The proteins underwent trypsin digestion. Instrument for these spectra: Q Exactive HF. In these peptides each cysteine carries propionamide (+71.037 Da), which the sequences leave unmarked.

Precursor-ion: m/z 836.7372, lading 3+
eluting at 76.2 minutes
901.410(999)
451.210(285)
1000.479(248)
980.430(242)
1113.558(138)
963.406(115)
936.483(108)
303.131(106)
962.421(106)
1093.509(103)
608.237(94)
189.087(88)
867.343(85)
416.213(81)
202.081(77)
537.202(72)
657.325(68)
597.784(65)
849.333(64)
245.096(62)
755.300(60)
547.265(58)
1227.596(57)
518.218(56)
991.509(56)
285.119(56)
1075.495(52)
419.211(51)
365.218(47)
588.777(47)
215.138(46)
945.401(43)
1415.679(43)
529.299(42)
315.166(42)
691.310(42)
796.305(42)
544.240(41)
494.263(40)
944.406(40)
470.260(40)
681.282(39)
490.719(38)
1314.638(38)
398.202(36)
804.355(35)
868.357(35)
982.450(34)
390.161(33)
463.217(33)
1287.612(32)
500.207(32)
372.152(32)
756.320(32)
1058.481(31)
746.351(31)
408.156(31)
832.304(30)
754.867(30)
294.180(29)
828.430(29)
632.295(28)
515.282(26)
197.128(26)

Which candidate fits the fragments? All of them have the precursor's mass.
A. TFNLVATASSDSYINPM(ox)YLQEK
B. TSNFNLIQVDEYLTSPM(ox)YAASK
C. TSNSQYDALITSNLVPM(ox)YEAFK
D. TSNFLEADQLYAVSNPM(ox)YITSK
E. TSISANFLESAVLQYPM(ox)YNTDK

Option C.

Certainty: confident, 99%
What each peak is: 189.087 (b2), 197.128 (int VP), 202.081 (int SN), 215.138 (int IT), 245.096 (int PM(ox)), 285.119 (b3-H2O), 294.180 (y2), 303.131 (b3), 315.166 (int SNL), 365.218 (y3), 372.152 (b4-H2O), 390.161 (b4), 408.156 (int PM(ox)Y), 416.213 (int ITSN), 419.211 (y7-CH4SO²⁺), 451.210 (y7²⁺), 463.217 (int YDAL), 494.263 (y4), 500.207 (b5-H2O), 518.218 (b5), 537.202 (int PM(ox)YE), 608.237 (int PM(ox)YEA), 657.325 (y5), 681.282 (b6), 755.300 (int PM(ox)YEAF), 796.305 (b7), 804.355 (y6), 849.333 (b8-H2O), 867.343 (b8), 901.410 (y7), 936.483 (y8-CH4SO), 962.421 (b9-H2O), 963.406 (b9-NH3), 980.430 (b9), 1000.479 (y8), 1075.495 (b10-H2O), 1093.509 (b10), 1113.558 (y9), 1227.596 (y10), 1314.638 (y11), 1415.679 (y12)